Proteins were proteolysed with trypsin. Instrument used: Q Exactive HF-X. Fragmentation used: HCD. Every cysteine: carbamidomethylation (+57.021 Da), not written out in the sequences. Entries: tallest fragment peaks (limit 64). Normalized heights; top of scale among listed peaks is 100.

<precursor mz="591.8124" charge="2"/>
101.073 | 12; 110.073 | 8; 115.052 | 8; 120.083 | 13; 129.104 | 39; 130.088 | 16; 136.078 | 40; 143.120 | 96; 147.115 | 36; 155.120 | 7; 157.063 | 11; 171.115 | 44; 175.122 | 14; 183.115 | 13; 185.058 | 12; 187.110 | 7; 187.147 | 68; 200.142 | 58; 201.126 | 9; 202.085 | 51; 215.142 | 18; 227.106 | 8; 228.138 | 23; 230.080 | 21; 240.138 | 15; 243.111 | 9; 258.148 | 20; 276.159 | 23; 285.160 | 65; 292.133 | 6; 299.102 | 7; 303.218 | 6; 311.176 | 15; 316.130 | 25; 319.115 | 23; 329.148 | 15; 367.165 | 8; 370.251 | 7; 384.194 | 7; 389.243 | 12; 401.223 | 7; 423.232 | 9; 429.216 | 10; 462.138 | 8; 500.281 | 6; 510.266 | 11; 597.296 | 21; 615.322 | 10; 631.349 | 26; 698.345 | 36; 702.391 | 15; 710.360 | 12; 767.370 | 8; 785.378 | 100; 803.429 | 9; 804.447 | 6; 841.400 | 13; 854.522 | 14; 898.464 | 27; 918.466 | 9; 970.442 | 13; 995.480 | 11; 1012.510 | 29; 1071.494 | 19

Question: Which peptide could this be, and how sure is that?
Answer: GLNLSTSSFEK
Reliability: high, 99%
Runners-up: n/a

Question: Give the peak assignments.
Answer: 147.12 y1 +K | 276.16 y2 +E | 423.23 y3 +F | 510.27 y4 +S | 597.30 y5 +S | 698.35 y6 +T | 785.38 y7 +S | 898.46 y8 +L | 1012.51 y9 +N | 171.12 b2 +GL | 285.16 b3 +N | 129.10 y1-H2O | 130.09 y1-NH3 | 258.15 y2-H2O | 767.37 y7-H2O | 995.48 y9-NH3 | 143.12 a2 | 183.12 int(LS-H2O) | 200.14 int(LN-CO) | 201.13 int(LS) | 228.14 int(LN) | 120.08 imm. F

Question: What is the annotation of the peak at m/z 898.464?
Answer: At m/z 898.464: y8, corresponding to the last 8 residues (LSTSSFEK), charge 1+.

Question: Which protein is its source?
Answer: Pentapeptide repeat-containing protein (MX635_06620, A0AAW8R8F8, Carnobacterium divergens), residues 171 to 181; it is shared, with other genes numbering 1.

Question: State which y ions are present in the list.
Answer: y1, y2, y3, y4, y5, y6, y7, y8 and y9.